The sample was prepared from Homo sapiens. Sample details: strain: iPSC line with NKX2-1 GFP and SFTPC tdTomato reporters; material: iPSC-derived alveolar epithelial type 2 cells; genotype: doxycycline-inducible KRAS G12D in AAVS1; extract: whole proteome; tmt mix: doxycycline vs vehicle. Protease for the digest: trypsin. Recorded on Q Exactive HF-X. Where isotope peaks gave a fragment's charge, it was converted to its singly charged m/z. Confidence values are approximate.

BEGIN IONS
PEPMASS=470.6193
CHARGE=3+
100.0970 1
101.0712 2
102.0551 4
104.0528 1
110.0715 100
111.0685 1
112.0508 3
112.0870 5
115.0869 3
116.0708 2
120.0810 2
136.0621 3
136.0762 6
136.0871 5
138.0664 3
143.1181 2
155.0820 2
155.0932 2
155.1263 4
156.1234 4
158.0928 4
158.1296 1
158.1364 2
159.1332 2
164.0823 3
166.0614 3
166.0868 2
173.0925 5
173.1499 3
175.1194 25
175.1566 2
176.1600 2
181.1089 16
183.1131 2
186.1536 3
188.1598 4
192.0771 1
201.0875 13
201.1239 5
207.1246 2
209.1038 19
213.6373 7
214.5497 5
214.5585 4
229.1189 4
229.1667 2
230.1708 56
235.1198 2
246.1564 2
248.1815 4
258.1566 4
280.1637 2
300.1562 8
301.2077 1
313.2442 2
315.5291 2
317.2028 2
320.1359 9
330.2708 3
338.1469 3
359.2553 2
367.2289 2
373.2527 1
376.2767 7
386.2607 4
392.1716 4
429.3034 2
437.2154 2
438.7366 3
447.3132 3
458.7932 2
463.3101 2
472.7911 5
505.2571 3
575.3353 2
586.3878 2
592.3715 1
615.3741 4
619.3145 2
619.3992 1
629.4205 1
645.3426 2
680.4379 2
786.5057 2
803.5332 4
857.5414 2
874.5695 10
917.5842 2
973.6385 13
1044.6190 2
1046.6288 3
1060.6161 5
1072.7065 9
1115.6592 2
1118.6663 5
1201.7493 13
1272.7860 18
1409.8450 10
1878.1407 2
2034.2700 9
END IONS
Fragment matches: [(102.0551, "imm. E"), (110.0715, "imm. H"), (112.0870, "imm. R-NH3"), (158.0928, "y1-NH3"), (173.0925, "AE-CO internal"), (175.1194, "y1"), (181.1089, "a2"), (183.1131, "SI-H2O internal"), (201.0875, "AE internal"), (201.1239, "SI internal"), (209.1038, "b2"), (229.1189, "EV internal"), (230.1708, "intact tag"), (246.1564, "y2"), (300.1562, "AEV internal"), (320.1359, "b3-H2O"), (338.1469, "b3"), (429.3034, "K(tmt)A internal"), (437.2154, "b4"), (586.3878, "y3-NH3"), (592.3715, "y9-H2O^2"), (629.4205, "ASIK(tmt) internal"), (786.5057, "y5-NH3"), (803.5332, "y5"), (857.5414, "y6-NH3"), (874.5695, "y6"), (973.6385, "y7"), (1072.7065, "y8"), (1201.7493, "y9"), (1272.7860, "y10"), (1409.8450, "precursor")]
Rank 1: HAEVVASIK(tmt)AR - 0.99
PTMs: a TMT 6/10/11-plex tag on K9
Monoisotopic mass: 1408.8353 Da
Bonds covered: 8 of 10
Source protein: Na(+)/H(+) exchange regulatory cofactor NHE-RF2 (NHERF2, Q15599)
Residues: 209-219
Organism: Homo sapiens